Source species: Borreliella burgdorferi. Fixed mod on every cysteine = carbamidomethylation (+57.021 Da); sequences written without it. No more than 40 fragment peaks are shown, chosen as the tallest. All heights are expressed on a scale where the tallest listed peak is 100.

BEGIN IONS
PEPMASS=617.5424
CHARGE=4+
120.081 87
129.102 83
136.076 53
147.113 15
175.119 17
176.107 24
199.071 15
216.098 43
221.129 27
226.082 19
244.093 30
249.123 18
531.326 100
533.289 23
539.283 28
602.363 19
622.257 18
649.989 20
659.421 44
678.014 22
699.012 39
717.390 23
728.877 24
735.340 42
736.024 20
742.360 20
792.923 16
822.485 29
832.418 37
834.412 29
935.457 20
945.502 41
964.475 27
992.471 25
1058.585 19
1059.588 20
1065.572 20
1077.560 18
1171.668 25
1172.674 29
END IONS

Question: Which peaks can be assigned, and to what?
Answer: 175.12 y1, 531.33 y5, 659.42 y6, 822.49 y7, 1065.57 y9, 533.29 y9 2+, 728.88 y12 2+, 792.92 y13 2+, 649.99 y16 3+, 699.01 y17 3+, 244.09 b2, 226.08 b2-H2O, 216.10 a2, 120.08 Imm-F, 136.08 Imm-Y

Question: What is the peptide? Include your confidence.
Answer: NEEFDM(ox)TKDYINEYKGVLSR (prob. 0.99)